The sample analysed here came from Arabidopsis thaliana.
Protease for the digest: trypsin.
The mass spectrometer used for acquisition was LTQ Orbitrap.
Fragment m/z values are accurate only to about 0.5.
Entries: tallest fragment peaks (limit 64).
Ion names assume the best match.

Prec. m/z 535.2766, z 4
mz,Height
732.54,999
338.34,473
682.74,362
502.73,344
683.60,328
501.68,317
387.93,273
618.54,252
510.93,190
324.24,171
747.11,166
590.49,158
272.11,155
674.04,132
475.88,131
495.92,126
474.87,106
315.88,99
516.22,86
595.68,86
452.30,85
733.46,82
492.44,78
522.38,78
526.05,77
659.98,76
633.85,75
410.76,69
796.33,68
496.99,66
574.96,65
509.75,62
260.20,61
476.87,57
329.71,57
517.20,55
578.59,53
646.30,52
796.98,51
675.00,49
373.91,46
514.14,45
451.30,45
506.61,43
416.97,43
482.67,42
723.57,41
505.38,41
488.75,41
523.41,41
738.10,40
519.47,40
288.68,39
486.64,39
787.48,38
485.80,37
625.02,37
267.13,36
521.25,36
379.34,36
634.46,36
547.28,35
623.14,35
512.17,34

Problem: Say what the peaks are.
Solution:
  272.11 y2
  474.87 y7++
  618.54 y10++
  682.74 y11++
  732.54 y12++
  338.34 b6++
  387.93 b7++
  452.30 b8++
  495.92 b9++
  595.68 b11++
  674.04 y11-H2O++
  510.93 precursor-H3PO4++++

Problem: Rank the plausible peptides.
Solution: KVHNPVVESSIQPQRS[Phospho]PR (confident)

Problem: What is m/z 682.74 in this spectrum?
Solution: At m/z 682.74: y11++, corresponding to the last 11 residues (ESSIQPQRSPR), charge 2+.

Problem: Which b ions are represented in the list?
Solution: b6, b7, b8, b9 and b11.